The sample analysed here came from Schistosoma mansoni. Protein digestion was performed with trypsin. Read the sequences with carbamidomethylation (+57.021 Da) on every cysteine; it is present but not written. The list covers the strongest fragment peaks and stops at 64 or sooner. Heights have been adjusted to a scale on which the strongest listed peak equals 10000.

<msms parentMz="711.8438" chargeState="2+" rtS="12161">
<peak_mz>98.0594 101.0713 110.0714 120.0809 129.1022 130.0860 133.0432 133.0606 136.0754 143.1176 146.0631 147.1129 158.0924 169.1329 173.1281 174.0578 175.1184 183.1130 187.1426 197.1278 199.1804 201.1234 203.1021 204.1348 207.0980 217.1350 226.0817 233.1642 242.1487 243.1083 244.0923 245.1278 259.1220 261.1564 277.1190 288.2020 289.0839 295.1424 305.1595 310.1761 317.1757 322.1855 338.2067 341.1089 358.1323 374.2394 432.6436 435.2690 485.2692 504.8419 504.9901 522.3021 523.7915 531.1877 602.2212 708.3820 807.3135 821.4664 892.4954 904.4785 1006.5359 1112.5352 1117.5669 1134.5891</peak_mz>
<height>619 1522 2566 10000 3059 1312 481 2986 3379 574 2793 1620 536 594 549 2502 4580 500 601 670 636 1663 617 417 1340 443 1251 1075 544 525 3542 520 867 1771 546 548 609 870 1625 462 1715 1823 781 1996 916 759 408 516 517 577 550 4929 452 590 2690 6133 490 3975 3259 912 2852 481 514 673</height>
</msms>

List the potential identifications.
(ac)-MDQNALWSIFR, almost certain

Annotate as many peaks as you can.
101.0713,Q immonium
120.0809,F immonium
146.0631,a1
158.0924,y1-NH3
173.1281,SI-CO internal
174.0578,b1
175.1184,y1
183.1130,SI-H2O internal
201.1234,SI internal
233.1642,IF-CO internal
243.1083,QN internal
244.0923,DQ internal
261.1564,IF internal
289.0839,b2
305.1595,y2-NH3
322.1855,y2
358.1323,DQN internal
435.2690,y3
522.3021,y4
531.1877,b4
602.2212,b5
708.3820,y5
821.4664,y6
892.4954,y7
1006.5359,y8
1117.5669,y9-NH3
1134.5891,y9